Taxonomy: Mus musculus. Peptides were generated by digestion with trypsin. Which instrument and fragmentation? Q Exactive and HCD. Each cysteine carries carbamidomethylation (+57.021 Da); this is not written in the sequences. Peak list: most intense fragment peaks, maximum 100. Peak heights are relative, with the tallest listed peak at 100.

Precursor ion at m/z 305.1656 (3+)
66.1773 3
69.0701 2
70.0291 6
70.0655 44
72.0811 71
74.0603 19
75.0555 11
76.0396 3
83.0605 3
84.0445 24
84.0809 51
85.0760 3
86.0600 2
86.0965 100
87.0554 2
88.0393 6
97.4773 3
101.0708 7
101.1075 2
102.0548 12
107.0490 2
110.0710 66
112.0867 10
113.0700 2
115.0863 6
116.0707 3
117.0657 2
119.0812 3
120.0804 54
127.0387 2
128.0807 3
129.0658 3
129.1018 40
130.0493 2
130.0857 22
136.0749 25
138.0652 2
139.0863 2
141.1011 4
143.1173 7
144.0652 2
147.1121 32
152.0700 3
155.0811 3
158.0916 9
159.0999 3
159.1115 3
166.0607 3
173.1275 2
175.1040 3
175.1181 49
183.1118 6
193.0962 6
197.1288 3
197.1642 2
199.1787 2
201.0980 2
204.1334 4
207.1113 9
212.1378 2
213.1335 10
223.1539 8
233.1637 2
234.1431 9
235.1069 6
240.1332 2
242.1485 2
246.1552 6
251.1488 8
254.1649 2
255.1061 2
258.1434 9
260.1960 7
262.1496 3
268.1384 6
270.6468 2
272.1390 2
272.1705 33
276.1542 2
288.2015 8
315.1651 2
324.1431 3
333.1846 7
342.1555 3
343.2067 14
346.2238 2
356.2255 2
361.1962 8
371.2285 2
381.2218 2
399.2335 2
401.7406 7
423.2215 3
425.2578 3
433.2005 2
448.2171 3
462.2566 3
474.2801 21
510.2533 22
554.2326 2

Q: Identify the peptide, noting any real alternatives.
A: KKM[Oxidation]SFEK, probability 98%

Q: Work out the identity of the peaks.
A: 74.0603 y1 2+, 84.0445 Imm-E-H2O, 84.0809 Imm-K-NH3, 101.1075 a1, 102.0548 Imm-E, 120.0804 Imm-F, 129.1018 b2 2+, 130.0857 y1-NH3, 147.1121 y1, 258.1434 y2-H2O, 276.1542 y2, 423.2215 y3, 510.2533 y4